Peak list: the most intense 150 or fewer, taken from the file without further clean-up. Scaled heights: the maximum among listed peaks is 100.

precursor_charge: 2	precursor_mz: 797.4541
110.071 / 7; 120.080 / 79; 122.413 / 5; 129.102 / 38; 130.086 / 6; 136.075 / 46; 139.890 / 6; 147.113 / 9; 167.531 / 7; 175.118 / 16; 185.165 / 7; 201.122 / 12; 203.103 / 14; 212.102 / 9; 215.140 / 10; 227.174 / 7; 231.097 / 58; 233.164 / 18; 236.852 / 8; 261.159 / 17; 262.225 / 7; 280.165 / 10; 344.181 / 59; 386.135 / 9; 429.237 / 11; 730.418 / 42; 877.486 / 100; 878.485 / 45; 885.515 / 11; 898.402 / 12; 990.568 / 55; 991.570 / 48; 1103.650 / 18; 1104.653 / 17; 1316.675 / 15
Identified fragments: 175.118 is y1; 730.418 is y6; 877.486 is y7; 990.568 is y8; 1103.650 is y9; 231.097 is b2; 344.181 is b3; 203.103 is a2; 227.174 is internal-LI; 233.164 is internal-LF-CO; 261.159 is internal-LF; 120.080 is imm. F; 878.485 is y7 M+1; 991.570 is y8 M+1; 1104.653 is y9 M+1
Sequence: TELFLIFSNLLQR
Est. probability: 99%
Elemental formula: C75H120N18O20
Calculated monoisotopic mass: 1592.8926 Da
Bond coverage: 7 of 12
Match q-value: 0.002
Protein: CYP2U1 (MEDL_41994, A0A8S3T5X1)
Organism: Mytilus edulis
Neutral mass: 1592.894 Da

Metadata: The sample analysed here came from Mytilus edulis. For digestion, trypsin was used. The measurements were made on Q Exactive.